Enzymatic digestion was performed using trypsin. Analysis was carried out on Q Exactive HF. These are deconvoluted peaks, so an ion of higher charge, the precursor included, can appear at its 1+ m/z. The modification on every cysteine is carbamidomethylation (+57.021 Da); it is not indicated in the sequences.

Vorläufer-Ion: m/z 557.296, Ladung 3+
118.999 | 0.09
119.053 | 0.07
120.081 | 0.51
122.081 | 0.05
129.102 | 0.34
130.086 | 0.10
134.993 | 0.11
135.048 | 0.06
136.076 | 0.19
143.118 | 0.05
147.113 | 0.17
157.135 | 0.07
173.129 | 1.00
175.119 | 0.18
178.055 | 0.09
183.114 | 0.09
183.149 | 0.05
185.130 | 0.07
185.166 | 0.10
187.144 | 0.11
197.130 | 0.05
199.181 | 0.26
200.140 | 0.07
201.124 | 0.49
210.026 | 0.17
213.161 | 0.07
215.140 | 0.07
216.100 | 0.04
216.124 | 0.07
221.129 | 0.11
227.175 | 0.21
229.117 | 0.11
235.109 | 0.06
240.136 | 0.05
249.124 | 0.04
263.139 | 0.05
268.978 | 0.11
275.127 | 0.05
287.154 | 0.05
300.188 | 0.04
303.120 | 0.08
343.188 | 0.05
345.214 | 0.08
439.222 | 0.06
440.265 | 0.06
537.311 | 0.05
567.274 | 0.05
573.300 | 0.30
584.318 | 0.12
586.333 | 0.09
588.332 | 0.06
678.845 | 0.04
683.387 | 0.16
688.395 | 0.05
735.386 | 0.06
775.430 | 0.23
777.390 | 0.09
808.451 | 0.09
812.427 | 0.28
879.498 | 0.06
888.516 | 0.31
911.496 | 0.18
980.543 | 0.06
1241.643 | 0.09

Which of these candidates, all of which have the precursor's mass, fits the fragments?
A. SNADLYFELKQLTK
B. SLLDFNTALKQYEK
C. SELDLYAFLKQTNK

B (SLLDFNTALKQYEK).

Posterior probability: 99%
Assignments:
- 147.113: y1+
- 439.222: y3+
- 567.274: y4+
- 808.451: y6+
- 879.498: y7+
- 980.543: y8+
- 1241.643: y10+
- 678.845: y11++
- 735.386: y12++
- 201.124: b2+
- 129.102: y1-H2O+
- 130.086: y1-NH3+
- 183.114: b2-H2O+
- 173.129: a2+
- 120.081: immonium F
- 136.076: immonium Y